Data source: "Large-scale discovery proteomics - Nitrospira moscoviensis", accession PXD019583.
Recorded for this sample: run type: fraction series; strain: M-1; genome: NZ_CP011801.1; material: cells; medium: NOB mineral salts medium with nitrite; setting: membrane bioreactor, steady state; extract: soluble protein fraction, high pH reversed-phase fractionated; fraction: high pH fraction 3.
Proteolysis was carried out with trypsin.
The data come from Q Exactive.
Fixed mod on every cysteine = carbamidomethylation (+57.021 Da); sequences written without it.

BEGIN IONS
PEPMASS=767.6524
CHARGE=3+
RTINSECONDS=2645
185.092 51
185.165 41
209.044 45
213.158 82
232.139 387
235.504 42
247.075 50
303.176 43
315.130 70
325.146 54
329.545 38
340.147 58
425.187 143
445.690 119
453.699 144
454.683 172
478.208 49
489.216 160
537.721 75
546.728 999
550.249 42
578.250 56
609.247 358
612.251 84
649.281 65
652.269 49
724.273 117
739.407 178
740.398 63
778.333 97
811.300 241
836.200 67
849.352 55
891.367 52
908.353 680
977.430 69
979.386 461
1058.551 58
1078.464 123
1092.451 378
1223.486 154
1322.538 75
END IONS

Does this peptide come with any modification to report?
None.

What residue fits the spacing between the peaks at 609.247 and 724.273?
The separation is 115.026, consistent with aspartate (D) at residue mass 115.027.

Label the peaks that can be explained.
y2 +GR (232.139), y4 +MD (478.208), y5 +M (609.247), y6 +D (724.273), y7 +S (811.300), y8 +P (908.353), y8 2+ (454.683), y9 +A (979.386), y10 +V (1078.464), b3 +MAH (340.147), b5 +TH (578.250), b6 +A (649.281), b6 2+ (325.146), b7 +E (778.333), b8 +A (849.352), b8 2+ (425.187), b9 2+ +G (453.699), b10 +A (977.430), b10 2+ (489.216), b11 +D (1092.451), b11 2+ (546.728), b12 +M (1223.486), b12 2+ (612.251), b13 +V (1322.538), b11-H2O 2+ (537.721), internal PS (185.092), internal DM (247.075), internal AGAD (315.130)

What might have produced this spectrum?
MAHTHAEAGADMVAPSDMMDGR (prob. 0.99)